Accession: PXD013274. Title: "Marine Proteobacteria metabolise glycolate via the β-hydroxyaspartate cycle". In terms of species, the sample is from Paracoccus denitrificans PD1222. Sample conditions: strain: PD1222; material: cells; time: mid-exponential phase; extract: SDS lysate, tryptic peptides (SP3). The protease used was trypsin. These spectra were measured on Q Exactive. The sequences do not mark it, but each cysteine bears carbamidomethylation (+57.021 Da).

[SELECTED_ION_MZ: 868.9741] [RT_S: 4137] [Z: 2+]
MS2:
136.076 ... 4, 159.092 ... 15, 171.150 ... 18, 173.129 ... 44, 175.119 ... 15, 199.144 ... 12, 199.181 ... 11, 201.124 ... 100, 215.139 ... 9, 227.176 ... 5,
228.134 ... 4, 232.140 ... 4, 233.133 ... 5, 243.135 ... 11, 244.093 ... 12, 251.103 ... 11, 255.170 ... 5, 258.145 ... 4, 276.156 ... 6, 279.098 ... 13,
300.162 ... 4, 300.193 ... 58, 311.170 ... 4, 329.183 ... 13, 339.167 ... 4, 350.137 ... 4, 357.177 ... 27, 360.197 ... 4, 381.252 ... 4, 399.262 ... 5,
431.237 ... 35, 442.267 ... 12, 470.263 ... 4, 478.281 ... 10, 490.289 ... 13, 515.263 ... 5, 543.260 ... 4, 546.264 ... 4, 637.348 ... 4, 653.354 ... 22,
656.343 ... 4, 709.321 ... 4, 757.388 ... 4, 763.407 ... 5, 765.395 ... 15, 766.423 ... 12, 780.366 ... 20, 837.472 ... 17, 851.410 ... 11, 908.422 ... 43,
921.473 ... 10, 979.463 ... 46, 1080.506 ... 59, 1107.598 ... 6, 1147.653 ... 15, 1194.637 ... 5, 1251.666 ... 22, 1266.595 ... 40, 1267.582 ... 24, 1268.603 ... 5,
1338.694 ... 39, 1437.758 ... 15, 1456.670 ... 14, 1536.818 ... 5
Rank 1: TVVVSGSGNVAIYTIEK, probability 0.99
Mass error: -1.1 ppm; Explained intensity: 37%; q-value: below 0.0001; Protein match: Glutamate dehydrogenase (Pden_3872, A1B8U4); Location: 236-252; Taxon: Paracoccus denitrificans; Order not shown by the fragments: T1-V2, G8-V10, A11-I12, T14-I15, E16-K17
Annotation: 276.16 [y2] | 490.29 [y4] | 653.35 [y5] | 837.47 [y7] | 1107.60 [y10] | 1194.64 [y11] | 1251.67 [y12] | 1338.69 [y13] | 1437.76 [y14] | 1536.82 [y15] | 201.12 [b2] | 300.19 [b3] | 399.26 [b4] | 258.15 [y2-H2O] | 381.25 [b4-H2O] | 173.13 [a2] | 136.08 [Y immonium]
Probable second peptide in the scan: IEGGLWTAGAAYDAGAGR/2 at m/z 868.42, with 175.12 [y1] | 232.14 [y2] | 243.14 [b2] | 357.18 [b4] | 360.20 [y4] | 431.24 [y5] | 470.26 [b5] | 546.26 [y6] | 656.34 [b6] | 757.39 [b7] | 780.37 [y8] | 908.42 [y10] | 979.46 [y11] | 1080.51 [y12] | 1266.60 [y13]